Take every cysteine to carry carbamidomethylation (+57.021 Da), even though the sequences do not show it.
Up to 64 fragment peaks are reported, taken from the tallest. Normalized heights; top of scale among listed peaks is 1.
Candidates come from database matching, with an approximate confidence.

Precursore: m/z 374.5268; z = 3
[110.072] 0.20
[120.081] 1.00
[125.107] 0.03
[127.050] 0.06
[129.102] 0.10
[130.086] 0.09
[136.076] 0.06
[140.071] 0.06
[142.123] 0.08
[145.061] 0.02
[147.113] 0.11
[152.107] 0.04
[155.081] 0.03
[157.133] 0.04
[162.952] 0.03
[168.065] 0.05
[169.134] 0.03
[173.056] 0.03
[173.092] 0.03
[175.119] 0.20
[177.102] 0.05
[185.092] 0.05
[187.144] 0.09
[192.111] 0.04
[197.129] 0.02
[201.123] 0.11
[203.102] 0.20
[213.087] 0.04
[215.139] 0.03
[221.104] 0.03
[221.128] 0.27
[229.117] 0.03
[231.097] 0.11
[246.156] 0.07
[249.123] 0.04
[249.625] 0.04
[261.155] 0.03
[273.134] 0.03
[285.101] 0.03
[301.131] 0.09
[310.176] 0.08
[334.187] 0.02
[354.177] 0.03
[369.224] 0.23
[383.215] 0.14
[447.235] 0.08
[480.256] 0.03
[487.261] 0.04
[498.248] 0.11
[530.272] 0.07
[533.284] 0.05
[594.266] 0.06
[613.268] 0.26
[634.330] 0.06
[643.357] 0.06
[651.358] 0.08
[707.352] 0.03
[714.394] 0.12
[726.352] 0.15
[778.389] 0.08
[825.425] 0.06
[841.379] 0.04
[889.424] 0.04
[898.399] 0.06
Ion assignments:
* 110.072 = Imm-H
* 129.102 = y1-H2O+
* 130.086 = y1-NH3+
* 136.076 = Imm-Y
* 147.113 = y1+
* 187.144 = a2+
* 197.129 = b2-H2O+
* 215.139 = b2+
* 310.176 = y2+
* 354.177 = y5++
* 447.235 = y3+
* 530.272 = y4-CH4SO+
* 594.266 = y4+
* 643.357 = y5-CH4SO+
* 707.352 = y5+
* 714.394 = y6-CH4SO+
* 778.389 = y6+
* 889.424 = y7-H2O+
Suggested sequence: LTEALM[Oxidation]HYK, confident
Modified residues: oxidation on M6
Molecular formula: C50H80N12O15S
Calculated mass: 1120.5587 Da
Mass error: -0.1 ppm
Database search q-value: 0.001
Neutral mass: 1120.559 Da
Stretches of unproven order: L1-T2

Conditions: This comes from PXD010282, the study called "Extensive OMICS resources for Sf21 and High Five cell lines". Species in the dataset: Spodoptera frugiperda and Trichoplusia ni. Experimental condition: strain: Sf21; material: cells; extract: tryptic peptides, high pH reversed-phase prefractionated; method: MaxQuant Andromeda peak list, HCD FTMS. The sample was digested using trypsin. The software merged each recognised isotope cluster into one peak at charge 1.